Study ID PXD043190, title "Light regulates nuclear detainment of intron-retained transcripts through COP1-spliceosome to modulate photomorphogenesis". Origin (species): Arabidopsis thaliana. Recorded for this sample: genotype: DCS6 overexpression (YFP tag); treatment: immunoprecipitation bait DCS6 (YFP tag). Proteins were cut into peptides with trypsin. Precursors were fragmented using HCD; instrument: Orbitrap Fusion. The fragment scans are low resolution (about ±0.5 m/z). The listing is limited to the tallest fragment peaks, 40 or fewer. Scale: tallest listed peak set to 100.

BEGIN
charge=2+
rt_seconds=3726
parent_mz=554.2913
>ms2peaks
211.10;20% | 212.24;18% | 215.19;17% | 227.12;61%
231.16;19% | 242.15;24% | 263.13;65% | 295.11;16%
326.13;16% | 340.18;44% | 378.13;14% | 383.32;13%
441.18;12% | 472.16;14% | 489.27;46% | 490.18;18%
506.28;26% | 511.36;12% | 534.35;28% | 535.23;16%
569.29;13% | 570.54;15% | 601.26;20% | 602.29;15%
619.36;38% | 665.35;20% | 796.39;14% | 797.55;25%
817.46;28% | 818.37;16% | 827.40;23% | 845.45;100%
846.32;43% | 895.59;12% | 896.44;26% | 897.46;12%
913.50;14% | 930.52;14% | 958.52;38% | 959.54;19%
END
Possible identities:
1) LKTEFPELM	firm, 99%
Formula: C51H82N10O15S
Calculated mass: 1106.5682 Da
Mass error: -0.1 ppm
Explained intensity: 51%
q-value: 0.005
Observed mass: 1106.568 Da
Specificity: one end was not made by the enzyme
Identified fragments:
b2 242.15
y2 263.13
b3-NH3 326.13
b4 472.16
y4 489.27
y4 M+1 490.18
b5-H2O 601.26
b5 619.36
a7 817.46
b7-H2O 827.40
b7 845.45
b7 M+1 846.32
a8 930.52
b8 958.52
b8 M+1 959.54